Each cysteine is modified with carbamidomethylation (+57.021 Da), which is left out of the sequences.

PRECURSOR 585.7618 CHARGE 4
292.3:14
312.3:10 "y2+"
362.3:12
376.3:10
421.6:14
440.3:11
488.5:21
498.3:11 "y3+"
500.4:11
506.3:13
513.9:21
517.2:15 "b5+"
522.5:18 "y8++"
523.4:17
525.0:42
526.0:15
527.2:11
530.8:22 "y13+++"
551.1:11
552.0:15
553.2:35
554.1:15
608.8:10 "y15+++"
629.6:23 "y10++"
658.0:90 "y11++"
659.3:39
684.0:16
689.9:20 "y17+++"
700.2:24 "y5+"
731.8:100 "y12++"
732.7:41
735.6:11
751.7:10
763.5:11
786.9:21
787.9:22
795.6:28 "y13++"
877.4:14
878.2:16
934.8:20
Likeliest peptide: SGENEAYQM(ox)GDVSQKTTWHR (prob. 99%)
PTMs: oxidation on M9
Theoretical neutral mass: 2339.0237 Da
Error: -2.4 ppm
Share of listed intensity explained: 42%
Cleavages seen: 10 of 19
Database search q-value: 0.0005
Residues whose order the peaks leave open: S1-E3, N4-E5, A6-Y7, D11-V12, S13-K15, H19-R20

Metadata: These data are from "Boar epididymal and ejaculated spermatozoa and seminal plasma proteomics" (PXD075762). Species: Sus scrofa domesticus. Sample conditions: strain: Pietrain; material: epididymal spermatozoa; health: mature fertile; fraction: gel band 17; extract: SDS extraction, SDS-PAGE in-gel tryptic digest. Digestion: trypsin. The instrument was LTQ Orbitrap Velos, and the fragmentation method was CID. The fragment scans are low resolution (about ±0.5 m/z).